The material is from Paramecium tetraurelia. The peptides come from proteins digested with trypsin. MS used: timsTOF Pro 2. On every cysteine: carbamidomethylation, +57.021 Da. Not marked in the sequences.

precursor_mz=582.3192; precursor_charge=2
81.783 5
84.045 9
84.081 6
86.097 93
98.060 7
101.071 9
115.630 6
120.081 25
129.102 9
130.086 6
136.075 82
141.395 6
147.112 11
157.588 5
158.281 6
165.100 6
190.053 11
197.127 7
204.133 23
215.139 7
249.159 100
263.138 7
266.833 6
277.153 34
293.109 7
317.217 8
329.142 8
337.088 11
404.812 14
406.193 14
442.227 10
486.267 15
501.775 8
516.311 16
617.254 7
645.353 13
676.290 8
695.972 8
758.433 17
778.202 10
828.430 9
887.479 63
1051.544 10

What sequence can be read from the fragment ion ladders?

For the precursor at m/z 582.3192 in charge state 2+, the neutral mass is 1162.624 Da.

y series | from C-terminus | start H2O + H+ (19.018):
y1 147.112: +128.094 = K
y2 204.133: +57.021 = G
y3 317.217: +113.084 = L/I
y5 516.311: +199.094 = a gap consistent with A + Q
y6 645.353: +129.042 = E
y7 758.433: +113.080 = L/I
y8 887.479: +129.046 = E
Between the last y ion and the whole peptide (MH+): 276.15 = a gap consistent with L/I + Y

The b series is read from the N-terminus and starts from a proton (1.007):
b2 277.153: +276.146 = a gap consistent with L/I + Y
b3 406.193: +129.040 = E

Result: {276.146}ELE{199.094}LGK, incomplete where a mass is shown. L stands for leucine or isoleucine, which have the same mass.

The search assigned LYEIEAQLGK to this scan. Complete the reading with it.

LY weighs 276.147, for the gap of 276.146.
AQ weighs 199.096, for the gap of 199.094.
Calculated mass 1162.623 Da; observed 1162.624 Da.

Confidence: firm
Peak labels:
mz,ion
249.159,a2+
86.097,immonium L/I
136.075,immonium Y
887.479,y8+
277.153,b2+
204.133,y2+
758.433,y7+
516.311,y5+
406.193,b3+
645.353,y6+
147.112,y1+
442.227,int. IEAQ
129.102,y1-H2O+
84.045,immonium E-H2O
101.071,immonium Q
329.142,int. EAQ
317.217,y3+
293.109,int. YE
130.086,y1-NH3+
84.081,immonium K-NH3